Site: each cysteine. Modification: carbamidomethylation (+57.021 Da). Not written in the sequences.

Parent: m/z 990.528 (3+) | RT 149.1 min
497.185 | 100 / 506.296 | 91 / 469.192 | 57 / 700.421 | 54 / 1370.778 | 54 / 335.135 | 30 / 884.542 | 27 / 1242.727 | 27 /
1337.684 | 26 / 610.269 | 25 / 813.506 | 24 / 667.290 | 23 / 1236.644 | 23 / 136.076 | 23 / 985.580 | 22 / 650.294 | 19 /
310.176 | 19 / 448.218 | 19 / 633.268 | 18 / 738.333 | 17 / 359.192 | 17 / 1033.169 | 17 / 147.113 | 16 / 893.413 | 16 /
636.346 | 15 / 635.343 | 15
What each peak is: y1 +K 147.113, y2 +Y 310.176, y4 +PV 506.296, y5 +E 635.343, y11 1236.644, y12 +T 1337.684, b3 +NGY 335.135, b4 +L 448.218, b6 +MA 650.294, b6-17 633.268, imm. Y 136.076
Best hit: NGYLMAIAPTSSISILTGTTQTIEPVYK
Reliability: strong
Modified residues: none
Monoisotopic mass: 2968.5467 Da
Matched intensity: 38%
Bonds covered: 9 of 27
From protein: Ribonucleoside-diphosphate reductase (NAMH_0403, B9L868)
Residues: 676-703

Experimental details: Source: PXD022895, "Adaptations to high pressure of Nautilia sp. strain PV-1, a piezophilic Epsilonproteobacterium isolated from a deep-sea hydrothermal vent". The sample is from Nautilia sp. PV-1. The sample: strain: PV-1; material: cells; genome: NZ_CP026530. Enzyme used for proteolysis: trypsin. Mass spectrometer: Q Exactive HF.